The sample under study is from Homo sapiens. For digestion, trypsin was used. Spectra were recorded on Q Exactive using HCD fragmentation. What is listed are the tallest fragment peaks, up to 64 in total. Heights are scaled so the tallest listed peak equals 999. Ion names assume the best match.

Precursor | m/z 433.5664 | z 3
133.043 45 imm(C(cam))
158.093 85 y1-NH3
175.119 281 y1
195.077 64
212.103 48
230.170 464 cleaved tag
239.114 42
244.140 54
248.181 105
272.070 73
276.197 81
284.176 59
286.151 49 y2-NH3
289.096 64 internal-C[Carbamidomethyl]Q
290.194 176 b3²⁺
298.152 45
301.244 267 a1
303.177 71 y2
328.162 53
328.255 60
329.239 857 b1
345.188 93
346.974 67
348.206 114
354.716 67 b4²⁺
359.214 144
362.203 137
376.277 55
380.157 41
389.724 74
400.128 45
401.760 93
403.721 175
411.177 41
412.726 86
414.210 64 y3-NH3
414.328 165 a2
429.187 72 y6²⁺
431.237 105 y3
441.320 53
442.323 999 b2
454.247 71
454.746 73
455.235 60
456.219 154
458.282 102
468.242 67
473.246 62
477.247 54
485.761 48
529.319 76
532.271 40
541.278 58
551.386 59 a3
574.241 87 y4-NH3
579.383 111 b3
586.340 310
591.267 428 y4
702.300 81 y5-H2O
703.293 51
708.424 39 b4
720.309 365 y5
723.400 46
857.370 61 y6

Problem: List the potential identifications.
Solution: [TMT6plex]-VIHEC[Carbamidomethyl]QQR (firm)

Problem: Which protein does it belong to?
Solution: Cullin-2 (CUL2, Q13617), residues 262 to 269.

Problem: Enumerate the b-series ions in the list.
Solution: b1, b2, b3 and b4.